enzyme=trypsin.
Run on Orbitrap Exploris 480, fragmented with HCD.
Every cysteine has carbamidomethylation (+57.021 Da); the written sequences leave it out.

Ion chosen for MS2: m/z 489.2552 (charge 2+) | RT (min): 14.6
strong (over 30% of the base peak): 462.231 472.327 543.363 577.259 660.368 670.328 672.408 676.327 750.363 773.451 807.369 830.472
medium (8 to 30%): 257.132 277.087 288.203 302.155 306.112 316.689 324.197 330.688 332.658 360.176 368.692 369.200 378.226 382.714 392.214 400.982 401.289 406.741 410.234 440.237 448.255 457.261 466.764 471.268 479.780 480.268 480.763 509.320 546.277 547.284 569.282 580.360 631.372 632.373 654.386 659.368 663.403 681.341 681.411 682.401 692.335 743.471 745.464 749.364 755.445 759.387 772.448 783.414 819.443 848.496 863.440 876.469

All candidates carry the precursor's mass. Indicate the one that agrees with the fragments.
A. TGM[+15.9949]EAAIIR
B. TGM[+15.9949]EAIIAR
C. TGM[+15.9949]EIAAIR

Candidate A.

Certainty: 0.90
Annotated peaks:
y_2 +IR: 288.203
y_3 +I: 401.289
y_4 +A: 472.327
y_5 +A: 543.363
y_6 +E: 672.408
y_7 +M[+15.9949]: 819.443
y_8 +G: 876.469
b_3 +TGM[+15.9949]: 306.112
y_7-64: 755.445
p-64(2+): 457.261
Apparently also in the isolation window: RGPVVATLTEAGHR (3+, m/z 488.61): y_3 369.200, y_4 440.237, b_5 509.320, y_5 569.282, b_6 580.360, y_6 670.328, b_7 681.411, y_7 783.414